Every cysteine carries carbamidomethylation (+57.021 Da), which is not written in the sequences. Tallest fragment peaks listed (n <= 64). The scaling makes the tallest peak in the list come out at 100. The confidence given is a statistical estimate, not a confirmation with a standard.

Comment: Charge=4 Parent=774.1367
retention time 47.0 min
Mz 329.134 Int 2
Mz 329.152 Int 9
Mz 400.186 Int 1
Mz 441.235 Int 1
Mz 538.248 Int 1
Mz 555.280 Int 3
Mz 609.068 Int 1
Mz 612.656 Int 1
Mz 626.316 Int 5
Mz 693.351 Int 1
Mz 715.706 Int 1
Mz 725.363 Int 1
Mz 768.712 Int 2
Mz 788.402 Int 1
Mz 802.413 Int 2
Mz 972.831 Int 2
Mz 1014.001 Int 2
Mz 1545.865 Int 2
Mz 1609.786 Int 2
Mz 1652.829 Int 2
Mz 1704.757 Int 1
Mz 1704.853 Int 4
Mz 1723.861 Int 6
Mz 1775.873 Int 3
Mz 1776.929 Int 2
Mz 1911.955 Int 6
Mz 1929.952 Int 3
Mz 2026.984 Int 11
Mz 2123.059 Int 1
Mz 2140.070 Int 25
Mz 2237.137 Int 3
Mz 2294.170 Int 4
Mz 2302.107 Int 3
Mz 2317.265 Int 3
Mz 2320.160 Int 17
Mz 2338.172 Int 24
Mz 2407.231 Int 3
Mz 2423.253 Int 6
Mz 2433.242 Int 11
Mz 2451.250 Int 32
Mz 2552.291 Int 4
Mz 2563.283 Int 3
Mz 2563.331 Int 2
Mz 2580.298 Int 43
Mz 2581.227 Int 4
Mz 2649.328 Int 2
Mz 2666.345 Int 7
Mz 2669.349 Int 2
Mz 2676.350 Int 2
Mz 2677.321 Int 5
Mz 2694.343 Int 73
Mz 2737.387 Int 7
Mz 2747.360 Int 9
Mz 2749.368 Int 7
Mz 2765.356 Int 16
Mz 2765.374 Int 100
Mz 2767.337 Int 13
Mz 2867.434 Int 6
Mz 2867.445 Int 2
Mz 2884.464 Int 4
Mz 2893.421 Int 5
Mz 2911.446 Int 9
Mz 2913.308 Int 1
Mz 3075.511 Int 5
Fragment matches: y2 +FY (329.152) | y3 +A (400.186) | b14 2+ (788.402) | b15 +E (1704.853) | b16 +A (1775.873) | b18 +HN (2026.984) | b18 2+ (1014.001) | b19 +L (2140.070) | b20 +P (2237.137) | b21 +T (2338.172) | b22 +I (2451.250) | b23 +E (2580.298) | b24 +N (2694.343) | b25 +A (2765.374) | b19-NH3 (2123.059) | b21-H2O (2320.160) | b22-H2O (2433.242) | b23-NH3 (2563.283) | b24-H2O (2676.350) | b24-NH3 (2677.321) | b25-H2O (2747.360) | a22 (2423.253) | a23 (2552.291) | a24 (2666.345) | a25 (2737.387) | int PTIE (441.235) | int PTIEN (555.280) | int PTIENA (626.316)
Top candidate: IMRSTSEIAMDRLAEAHNLPTIENAFY (0.90)
Mods: none; Chemical formula: C134H213N37O43S2; Theoretical neutral mass: 3092.5059 Da; Mass error: +3.8 ppm; Explained intensity: 76%; Bond coverage: 11 of 26; Order not fixed by the main ion series: I1-A14, H17-N18, F26-Y27

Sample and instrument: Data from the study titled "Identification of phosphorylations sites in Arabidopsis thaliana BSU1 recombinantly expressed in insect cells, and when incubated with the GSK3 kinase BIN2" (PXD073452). Taxonomy: Arabidopsis thaliana. The digest was prepared with chymotrypsin.